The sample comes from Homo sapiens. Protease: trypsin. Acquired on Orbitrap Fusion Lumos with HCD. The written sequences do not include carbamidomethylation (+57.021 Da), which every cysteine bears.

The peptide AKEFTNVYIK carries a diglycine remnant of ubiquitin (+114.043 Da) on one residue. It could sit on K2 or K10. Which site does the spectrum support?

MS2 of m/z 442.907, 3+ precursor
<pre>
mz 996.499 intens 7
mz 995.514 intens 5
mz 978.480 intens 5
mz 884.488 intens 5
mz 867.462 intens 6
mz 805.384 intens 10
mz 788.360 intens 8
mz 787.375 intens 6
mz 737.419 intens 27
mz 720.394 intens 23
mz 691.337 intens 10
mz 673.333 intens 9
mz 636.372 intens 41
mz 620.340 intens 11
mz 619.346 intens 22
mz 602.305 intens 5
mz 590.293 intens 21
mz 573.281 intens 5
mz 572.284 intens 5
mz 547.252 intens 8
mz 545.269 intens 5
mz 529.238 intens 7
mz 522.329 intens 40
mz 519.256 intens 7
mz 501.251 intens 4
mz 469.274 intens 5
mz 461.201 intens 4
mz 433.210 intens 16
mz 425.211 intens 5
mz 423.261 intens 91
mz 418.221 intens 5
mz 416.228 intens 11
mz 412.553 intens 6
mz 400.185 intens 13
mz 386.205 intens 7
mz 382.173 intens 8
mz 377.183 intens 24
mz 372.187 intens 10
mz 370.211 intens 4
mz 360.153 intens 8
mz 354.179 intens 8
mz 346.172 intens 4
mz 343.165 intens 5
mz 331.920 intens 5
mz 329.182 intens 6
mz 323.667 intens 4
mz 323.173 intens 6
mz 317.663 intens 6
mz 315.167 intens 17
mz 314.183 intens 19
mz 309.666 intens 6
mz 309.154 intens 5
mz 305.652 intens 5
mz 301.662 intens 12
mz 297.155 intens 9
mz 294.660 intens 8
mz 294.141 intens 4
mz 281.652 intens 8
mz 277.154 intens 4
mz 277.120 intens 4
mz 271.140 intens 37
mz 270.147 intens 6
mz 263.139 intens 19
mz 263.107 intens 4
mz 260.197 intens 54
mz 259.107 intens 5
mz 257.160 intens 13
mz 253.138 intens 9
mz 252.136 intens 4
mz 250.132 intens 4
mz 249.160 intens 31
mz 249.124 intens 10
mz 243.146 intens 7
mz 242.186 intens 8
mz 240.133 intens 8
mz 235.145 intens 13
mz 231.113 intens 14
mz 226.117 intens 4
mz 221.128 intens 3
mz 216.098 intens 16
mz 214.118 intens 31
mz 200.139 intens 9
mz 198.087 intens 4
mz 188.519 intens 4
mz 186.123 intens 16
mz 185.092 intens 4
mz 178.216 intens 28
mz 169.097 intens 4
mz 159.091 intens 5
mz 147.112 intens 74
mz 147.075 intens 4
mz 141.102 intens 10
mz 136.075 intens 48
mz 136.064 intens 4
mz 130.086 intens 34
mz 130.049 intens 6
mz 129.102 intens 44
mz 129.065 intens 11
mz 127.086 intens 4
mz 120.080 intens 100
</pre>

Supporting ion data: y1 at 147.112, y2 at 260.197 and y3 at 423.261. Fit: K2, not K10. Localized to K2: AK(+114.04)EFTNVYIK.

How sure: 99%
Identified fragments: 120.080 imm. F, 129.102 y1-H2O, 130.086 y1-NH3, 136.075 imm. Y, 147.112 y1, 186.123 int NV-CO, 198.087 int TN-H2O, 214.118 int NV, 216.098 int TN, 221.128 int FT-CO, 231.113 int FT-H2O, 235.145 int VY-CO, 242.186 y2-H2O, 249.124 int FT, 249.160 int YI-CO, 259.107 int EF-H2O, 260.197 y2, 263.139 int VY, 277.120 int EF, 277.154 int YI, 297.155 b2-NH3, 314.183 b2, 315.167 int TNV, 346.172 b5²⁺, 354.179 int K(+114.04)E-H2O, 372.187 int K(+114.04)E, 377.183 int NVY, 423.261 y3, 425.211 b3-H2O, 519.256 int K(+114.04)EF, 522.329 y4, 572.284 b4-H2O, 590.293 b4, 619.346 y5-NH3, 636.372 y5, 673.333 b5-H2O, 691.337 b5, 720.394 y6-NH3, 737.419 y6, 787.375 b6-H2O, 788.360 b6-NH3, 805.384 b6, 867.462 y7-NH3, 884.488 y7, 995.514 y8-H2O, 996.499 y8-NH3